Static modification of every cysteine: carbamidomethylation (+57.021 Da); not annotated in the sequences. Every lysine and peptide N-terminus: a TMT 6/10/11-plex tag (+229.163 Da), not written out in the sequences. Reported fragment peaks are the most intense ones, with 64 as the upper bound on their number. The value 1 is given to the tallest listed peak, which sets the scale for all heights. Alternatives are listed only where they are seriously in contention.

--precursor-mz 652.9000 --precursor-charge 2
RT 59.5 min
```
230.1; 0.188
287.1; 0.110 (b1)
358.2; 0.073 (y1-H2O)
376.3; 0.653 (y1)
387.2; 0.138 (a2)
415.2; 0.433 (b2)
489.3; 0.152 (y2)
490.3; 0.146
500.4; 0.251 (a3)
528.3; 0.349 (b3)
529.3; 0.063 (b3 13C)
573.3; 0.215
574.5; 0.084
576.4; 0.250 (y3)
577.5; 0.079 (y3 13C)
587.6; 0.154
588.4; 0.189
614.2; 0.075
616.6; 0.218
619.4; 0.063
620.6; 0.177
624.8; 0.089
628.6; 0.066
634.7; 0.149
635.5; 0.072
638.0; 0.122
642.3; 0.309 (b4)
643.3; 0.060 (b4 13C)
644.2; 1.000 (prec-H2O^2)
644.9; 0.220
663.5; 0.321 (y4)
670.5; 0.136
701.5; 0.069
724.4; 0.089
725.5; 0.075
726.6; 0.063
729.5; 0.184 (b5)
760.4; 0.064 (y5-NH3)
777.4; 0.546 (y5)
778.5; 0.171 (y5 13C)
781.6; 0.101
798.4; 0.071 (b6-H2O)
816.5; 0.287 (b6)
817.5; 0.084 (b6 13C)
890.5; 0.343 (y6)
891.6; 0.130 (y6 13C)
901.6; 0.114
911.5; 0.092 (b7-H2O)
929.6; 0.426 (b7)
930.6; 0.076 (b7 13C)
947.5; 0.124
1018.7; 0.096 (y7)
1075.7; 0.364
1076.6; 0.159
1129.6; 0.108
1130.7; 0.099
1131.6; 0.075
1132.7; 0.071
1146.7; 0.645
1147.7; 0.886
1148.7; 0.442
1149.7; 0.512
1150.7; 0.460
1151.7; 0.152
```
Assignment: GQINSSIK - secure
Elemental formula: C51[13C]8H103N13[15N]2O17; Monoisotopic mass: 1303.7865 Da; Precursor mass error: -0.8 ppm; Intensity explained: 49%; Bonds covered: 7 of 7; Protein's organism: Mus musculus; Observed mass: 1303.785 Da

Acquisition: Sample organism: Mus musculus. Digested with trypsin. The instrument was Orbitrap Fusion Lumos, and the fragmentation method was CID. The fragment scans are low resolution (about ±0.5 m/z).